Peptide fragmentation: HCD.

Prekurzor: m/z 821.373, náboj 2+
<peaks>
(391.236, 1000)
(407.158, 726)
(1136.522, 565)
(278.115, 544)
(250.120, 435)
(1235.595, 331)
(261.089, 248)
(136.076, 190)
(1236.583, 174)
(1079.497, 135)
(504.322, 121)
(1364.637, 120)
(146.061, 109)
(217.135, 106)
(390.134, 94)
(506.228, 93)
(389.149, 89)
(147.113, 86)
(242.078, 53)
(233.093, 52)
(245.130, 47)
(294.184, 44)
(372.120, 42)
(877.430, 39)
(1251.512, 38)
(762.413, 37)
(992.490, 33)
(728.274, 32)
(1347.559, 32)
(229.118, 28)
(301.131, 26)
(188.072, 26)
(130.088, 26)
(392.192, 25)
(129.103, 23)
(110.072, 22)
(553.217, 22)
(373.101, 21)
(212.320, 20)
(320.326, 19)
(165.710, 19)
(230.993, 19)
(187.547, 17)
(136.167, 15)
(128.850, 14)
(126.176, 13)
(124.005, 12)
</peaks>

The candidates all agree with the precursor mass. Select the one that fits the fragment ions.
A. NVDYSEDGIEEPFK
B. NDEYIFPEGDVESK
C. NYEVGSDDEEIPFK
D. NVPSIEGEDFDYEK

Candidate C. Counting the matched b and y ions gives 5 for A, 1 for B, 14 for C and 1 for D.

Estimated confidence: 99%
What each peak is:
147.113 y1+
294.184 y2+
391.236 y3+
504.322 y4+
762.413 y6+
877.430 y7+
1079.497 y9+
1136.522 y10+
1235.595 y11+
1364.637 y12+
278.115 b2+
407.158 b3+
506.228 b4+
1251.512 b11+
129.103 y1-H2O+
130.088 y1-NH3+
261.089 b2-NH3+
389.149 b3-H2O+
390.134 b3-NH3+
250.120 a2+
217.135 int. PF-CO
229.118 int. EV
245.130 int. PF
136.076 imm Y